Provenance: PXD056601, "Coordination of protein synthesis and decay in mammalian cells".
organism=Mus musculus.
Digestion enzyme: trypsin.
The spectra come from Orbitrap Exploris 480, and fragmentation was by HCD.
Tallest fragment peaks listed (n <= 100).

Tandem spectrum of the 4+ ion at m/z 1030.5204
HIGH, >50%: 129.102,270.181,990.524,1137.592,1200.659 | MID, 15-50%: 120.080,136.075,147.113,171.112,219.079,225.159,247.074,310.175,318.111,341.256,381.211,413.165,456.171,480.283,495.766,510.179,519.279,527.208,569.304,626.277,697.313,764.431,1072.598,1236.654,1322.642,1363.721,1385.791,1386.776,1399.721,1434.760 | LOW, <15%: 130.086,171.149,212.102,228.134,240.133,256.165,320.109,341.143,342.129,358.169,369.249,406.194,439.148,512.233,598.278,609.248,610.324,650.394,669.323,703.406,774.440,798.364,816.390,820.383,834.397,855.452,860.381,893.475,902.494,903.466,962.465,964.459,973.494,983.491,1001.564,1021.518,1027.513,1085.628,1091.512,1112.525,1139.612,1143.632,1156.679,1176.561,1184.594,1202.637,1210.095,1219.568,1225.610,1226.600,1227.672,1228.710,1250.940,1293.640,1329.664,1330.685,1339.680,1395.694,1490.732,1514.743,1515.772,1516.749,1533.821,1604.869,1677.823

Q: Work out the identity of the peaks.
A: y1 (147.113) | y2 (310.175) | y3 (381.211) | y4 (480.283) | y6 (650.394) | y7 (764.431) | y8 (893.475) | y9 (990.524) | y9²⁺ (495.766) | y10 (1137.592) | y10²⁺ (569.304) | y11 (1236.654) | y12 (1399.721) | y13 (1514.743) | y14 (1677.823) | y15²⁺ (903.466) | y21²⁺ (1210.095) | y26²⁺ (1515.772) | y33³⁺ (1250.940) | b2 (171.112) | b3 (270.181) | b4 (369.249) | b12 (1202.637) | b13 (1330.685) | y1-H2O (129.102) | y1-NH3 (130.086) | y9-NH3 (973.494) | y11-NH3²⁺ (610.324) | a4 (341.256) | internal-GVV (256.165) | internal-PEN (341.143) | immonium F (120.080) | immonium Y (136.075)

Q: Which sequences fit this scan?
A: IGVVGGSDFEKLQEQLGNDVVEKYDYVFPENGLVAYK, confident

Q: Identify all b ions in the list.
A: b2, b3, b4, b12 and b13.

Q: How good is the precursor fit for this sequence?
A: That is an error of 0.0 ppm, since the calculated m/z is 1030.5204.

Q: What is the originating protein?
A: Phosphomannomutase 2 (Pmm2, Q9Z2M7), residues 37 to 73.

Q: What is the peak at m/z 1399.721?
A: m/z 1399.721 is assigned as y12, that is, the last 12 residues (YVFPENGLVAYK), charge 1+.